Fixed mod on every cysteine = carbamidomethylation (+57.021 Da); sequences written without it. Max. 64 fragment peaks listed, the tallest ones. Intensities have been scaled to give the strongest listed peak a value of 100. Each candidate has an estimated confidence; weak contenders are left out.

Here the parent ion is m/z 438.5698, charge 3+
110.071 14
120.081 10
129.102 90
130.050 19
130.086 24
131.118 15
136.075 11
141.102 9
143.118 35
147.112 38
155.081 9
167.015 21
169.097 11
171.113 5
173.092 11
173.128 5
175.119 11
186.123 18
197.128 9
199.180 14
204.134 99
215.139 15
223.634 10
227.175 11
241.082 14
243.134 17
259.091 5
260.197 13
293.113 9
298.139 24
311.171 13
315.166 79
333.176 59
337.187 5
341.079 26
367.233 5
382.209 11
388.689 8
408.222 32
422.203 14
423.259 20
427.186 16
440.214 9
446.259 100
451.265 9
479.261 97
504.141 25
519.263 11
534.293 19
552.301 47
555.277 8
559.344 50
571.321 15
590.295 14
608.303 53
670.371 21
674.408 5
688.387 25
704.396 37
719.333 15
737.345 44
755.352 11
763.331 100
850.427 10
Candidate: Q[Deamidated]AKPAEELLEGK
Reliability: 0.99
Elemental formula: C57H96N14O21
Theoretical neutral mass: 1312.6874 Da
Matched intensity: 62%
Bonds covered: 6 of 11
From protein: DNA repair and recombination protein RAD54-like (RAD54L, Q92698)
Residues: 430-441
Organism: Homo sapiens
Order not shown by the fragments: Q1-E6
Fragment assignments: y4 (446.259); y2 (204.134); b5-H2O (479.261); y1-H2O (129.102); y3-H2O (315.166); y3 (333.176); b6-H2O (608.303); y5 (559.344); b7-H2O (737.345); y1 (147.112); b4-H2O (408.222); y6 (688.387); y1-NH3 (130.086); PAE internal (298.139); y6-H2O (670.371); y2-H2O (186.123); EL internal (243.134); EL-CO internal (215.139); EE-H2O internal (241.082); LL-CO internal (199.180); b3-H2O (311.171); PA internal (169.097); b7 (755.352); a2 (173.092); LL internal (227.175); b8-H2O (850.427); y4^2 (223.634); PA-CO internal (141.102); EE internal (259.091)

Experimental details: The sample was prepared from Homo sapiens. Protease for the digest: trypsin. Fragmentation by HCD.